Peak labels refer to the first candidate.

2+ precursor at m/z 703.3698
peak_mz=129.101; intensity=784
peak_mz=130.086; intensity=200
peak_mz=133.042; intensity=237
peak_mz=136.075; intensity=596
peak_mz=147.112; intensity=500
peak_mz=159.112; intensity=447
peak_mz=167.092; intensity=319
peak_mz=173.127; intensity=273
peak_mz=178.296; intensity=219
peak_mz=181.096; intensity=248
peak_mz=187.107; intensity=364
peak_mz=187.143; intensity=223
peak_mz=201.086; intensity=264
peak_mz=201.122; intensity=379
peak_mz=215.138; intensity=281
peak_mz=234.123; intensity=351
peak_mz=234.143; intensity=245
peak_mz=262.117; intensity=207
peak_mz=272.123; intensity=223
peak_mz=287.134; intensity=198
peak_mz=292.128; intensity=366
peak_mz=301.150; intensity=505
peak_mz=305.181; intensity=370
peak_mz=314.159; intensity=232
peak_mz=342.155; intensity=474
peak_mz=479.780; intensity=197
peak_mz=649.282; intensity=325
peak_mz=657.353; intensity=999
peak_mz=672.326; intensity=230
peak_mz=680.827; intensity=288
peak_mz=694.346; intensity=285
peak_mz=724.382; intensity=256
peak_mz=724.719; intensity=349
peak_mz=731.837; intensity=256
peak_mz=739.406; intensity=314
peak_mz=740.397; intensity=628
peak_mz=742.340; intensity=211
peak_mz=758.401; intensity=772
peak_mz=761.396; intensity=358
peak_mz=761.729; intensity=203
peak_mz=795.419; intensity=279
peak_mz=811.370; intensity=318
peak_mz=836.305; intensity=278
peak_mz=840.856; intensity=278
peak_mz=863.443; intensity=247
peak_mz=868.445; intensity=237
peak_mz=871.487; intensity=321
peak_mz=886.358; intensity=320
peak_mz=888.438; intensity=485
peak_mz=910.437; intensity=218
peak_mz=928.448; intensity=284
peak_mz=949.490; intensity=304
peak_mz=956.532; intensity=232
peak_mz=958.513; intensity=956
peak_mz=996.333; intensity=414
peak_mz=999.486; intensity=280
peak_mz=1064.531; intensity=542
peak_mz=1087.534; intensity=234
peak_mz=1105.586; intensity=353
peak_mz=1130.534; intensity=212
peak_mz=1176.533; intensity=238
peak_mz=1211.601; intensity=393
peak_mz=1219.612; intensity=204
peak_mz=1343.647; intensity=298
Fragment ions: 147.112 = y(1) | 657.353 = y(5) | 758.401 = y(6) | 871.487 = y(7) | 958.513 = y(8) | 1105.586 = y(9) | 187.107 = b(2) | 301.150 = b(3) | 129.101 = y(1)-H2O | 130.086 = y(1)-NH3 | 740.397 = y(6)-H2O | 159.112 = a(2)
Ranking:
1. SVNFSLTPNE[Carbamidomethyl]IK [likely, 70%]
Neutral mass: 1404.725 Da

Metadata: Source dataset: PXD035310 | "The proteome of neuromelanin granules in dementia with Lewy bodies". Biological source: Homo sapiens. The digest was prepared with trypsin. Instrument = Orbitrap Fusion Lumos; fragmentation = HCD.